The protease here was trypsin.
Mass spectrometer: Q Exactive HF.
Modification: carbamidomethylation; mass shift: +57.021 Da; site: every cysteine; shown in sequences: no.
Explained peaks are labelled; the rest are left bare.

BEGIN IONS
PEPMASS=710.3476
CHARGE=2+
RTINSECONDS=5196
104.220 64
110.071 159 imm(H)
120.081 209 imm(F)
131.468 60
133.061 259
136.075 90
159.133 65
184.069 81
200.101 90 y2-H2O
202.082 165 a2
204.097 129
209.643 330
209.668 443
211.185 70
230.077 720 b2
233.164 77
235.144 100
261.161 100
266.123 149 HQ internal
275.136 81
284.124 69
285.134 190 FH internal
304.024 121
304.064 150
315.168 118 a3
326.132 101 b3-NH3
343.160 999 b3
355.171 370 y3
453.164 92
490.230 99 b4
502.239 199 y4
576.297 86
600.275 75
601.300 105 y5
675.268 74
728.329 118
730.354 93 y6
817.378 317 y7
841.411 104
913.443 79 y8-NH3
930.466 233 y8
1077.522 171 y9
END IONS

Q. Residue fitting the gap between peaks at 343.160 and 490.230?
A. The difference is 147.070, which corresponds to phenylalanine (F), residue mass 147.068.

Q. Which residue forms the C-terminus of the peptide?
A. Alanine, A.

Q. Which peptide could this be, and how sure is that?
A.
1) NDLFLSEVFHQA, very strong, 99%